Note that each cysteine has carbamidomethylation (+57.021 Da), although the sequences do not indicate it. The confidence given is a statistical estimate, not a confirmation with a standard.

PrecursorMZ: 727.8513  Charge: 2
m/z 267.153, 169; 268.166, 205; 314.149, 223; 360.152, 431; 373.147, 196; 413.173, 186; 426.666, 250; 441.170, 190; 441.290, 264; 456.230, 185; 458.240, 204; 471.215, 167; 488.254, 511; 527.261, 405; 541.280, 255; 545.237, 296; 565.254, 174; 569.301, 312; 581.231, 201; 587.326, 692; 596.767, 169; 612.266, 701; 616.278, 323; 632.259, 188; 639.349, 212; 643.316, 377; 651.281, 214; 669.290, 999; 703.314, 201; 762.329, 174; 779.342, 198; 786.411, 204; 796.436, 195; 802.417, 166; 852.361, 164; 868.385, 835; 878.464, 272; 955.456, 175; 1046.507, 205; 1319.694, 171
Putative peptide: LSWTVAQGPFDSF - strong, 85%
Calculated monoisotopic mass: 1453.6878 Da | Matched intensity: 42% | Backbone bonds with an ion: 4 of 12 | From protein: Tenascin-X (TNXB, P22105) | Organism: Homo sapiens | Observed mass: 1453.688 Da | Cleavage: one end was not made by the enzyme
Peak annotations: 612.27 y5+, 669.29 y6+, 868.39 y8+, 488.25 b4+, 587.33 b5+, 786.41 b7+, 651.28 y6-H2O+, 779.34 y7-H2O+, 569.30 b5-H2O+, 458.24 internal WTVA

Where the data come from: Origin (species): Homo sapiens. Proteins were subjected to digestion with trypsin. Mass spectrometer used: timsTOF Pro. Peaks come from MaxQuant's processed lists, in which most multiply charged fragments are given as 1+.